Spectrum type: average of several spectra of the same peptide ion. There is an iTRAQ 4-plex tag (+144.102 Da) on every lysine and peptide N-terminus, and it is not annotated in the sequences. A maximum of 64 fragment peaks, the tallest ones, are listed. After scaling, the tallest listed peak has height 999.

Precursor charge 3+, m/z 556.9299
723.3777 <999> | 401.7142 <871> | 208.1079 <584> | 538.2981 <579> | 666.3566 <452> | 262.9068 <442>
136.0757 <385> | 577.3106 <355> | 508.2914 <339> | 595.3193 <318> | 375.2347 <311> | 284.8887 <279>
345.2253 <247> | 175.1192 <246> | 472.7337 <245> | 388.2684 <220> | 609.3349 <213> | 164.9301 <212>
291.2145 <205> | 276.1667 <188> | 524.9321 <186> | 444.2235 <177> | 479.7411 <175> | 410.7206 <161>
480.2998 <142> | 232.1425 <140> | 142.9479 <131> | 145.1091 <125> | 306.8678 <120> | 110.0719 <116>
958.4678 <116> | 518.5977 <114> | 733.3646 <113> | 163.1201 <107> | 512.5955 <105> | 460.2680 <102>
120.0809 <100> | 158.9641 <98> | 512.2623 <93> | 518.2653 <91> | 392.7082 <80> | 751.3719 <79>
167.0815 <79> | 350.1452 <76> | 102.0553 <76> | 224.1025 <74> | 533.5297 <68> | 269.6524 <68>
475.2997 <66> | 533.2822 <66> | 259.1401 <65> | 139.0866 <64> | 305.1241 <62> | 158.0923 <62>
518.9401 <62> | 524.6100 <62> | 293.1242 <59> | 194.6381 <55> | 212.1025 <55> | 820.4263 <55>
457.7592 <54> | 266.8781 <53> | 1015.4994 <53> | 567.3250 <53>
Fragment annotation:
mz,ion
175.1192,y(1)
276.1667,y(2)
375.2347,y(3)
538.2981,y(4)
269.6524,y(4)++
609.3349,y(5)
666.3566,y(6)
723.3777,y(7)
820.4263,y(8)
410.7206,y(8)++
232.1425,b(1)
345.2253,b(2)
508.2914,b(3)
595.3193,b(4)
158.0923,y(1)-NH3
259.1401,y(2)-NH3
401.7142,y(8)-H2O++
577.3106,b(4)-H2O
751.3719,b(6)-H3PO4
567.3250,a(4)
212.1025,int. PGG
136.0757,immonium Y
145.1091,whole tag
Sequence: SLYSSS(+79.97)PGGAYVTR
Probability correct: 0.80
Close rivals: SLYSS(+79.97)SPGGAYVTR - 0.15
The fragments leave the site open.
Organism: Mus musculus

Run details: Derived from Mus musculus. MS2 fragmentation method: HCD.